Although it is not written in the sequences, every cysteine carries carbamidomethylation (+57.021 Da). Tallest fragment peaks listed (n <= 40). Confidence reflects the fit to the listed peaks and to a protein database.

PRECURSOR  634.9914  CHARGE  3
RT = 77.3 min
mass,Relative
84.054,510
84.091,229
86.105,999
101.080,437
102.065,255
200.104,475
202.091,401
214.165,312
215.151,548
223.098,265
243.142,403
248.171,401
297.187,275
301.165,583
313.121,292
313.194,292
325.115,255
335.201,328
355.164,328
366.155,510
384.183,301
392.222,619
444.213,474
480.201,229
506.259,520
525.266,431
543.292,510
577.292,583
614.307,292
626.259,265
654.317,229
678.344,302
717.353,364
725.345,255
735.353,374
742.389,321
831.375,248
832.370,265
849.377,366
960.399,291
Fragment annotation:
392.222 → y4
444.213 → b4
506.259 → y5
525.266 → b5-H2O
577.292 → y6
614.307 → b6
678.344 → y7
717.353 → y8-H2O
725.345 → b7-NH3
735.353 → y8
832.370 → y9-NH3
First choice: LESNVAQIAQNGTANGSTK [good, 90%]
Mods: none | Precursor error: +4.2 ppm | Bond coverage: 7 of 18 | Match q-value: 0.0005 | Protein match: Flagellar hook-associated protein FlgL (flgL, A0A438ZPH2) | Protein positions: 511-529 | Neutral mass: 1901.952 Da | Order not fixed by the main ion series: L1-N4, V5-A6, Q7-N11, G16-K19

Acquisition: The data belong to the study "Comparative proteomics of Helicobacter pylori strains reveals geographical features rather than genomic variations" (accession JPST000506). The sample: organism: Helicobacter pylori. Digestion was done with trypsin.